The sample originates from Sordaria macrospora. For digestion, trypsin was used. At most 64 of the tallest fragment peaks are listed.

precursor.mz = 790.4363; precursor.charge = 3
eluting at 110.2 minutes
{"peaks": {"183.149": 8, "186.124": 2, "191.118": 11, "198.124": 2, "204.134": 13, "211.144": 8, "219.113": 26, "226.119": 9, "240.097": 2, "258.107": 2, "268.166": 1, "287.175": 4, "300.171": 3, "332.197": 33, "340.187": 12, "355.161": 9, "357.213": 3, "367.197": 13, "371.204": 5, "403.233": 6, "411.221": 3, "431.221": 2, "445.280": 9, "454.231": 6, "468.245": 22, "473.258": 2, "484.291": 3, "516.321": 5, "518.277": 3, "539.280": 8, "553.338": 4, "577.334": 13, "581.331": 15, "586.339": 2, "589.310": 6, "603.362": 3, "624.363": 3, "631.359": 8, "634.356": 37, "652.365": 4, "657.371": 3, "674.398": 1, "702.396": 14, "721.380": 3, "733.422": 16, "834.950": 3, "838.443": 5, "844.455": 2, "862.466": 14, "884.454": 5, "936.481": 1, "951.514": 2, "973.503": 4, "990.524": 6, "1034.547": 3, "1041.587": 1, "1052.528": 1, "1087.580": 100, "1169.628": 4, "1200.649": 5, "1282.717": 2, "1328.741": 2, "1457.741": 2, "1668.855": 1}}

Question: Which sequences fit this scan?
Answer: AFILWAPLEQLPQEVGPLYGK
Certainty: 99%

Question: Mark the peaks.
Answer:
204.13	y2
367.20	y3
577.33	y5
634.36	y6
733.42	y7
862.47	y8
990.52	y9
1087.58	y10
219.11	b2
332.20	b3
445.28	b4
631.36	b5
702.40	b6
1169.63	b10
1282.72	b11
186.12	y2-18
844.46	y8-18
973.50	y9-17
191.12	a2
603.36	a5
674.40	a6
183.15	internal-PL-28
198.12	internal-PQ-28
211.14	internal-PL
226.12	internal-PQ
240.10	internal-EQ-18
258.11	internal-EQ
268.17	internal-GPL
300.17	internal-LW
340.19	internal-PLE
355.16	internal-PQE
371.20	internal-LWA
411.22	internal-APLE
454.23	internal-PQEV
468.25	internal-PLEQ
484.29	internal-ILWA
581.33	internal-PLEQL

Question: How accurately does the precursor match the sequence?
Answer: Theoretical m/z = 790.4350, thus error = +1.7 ppm.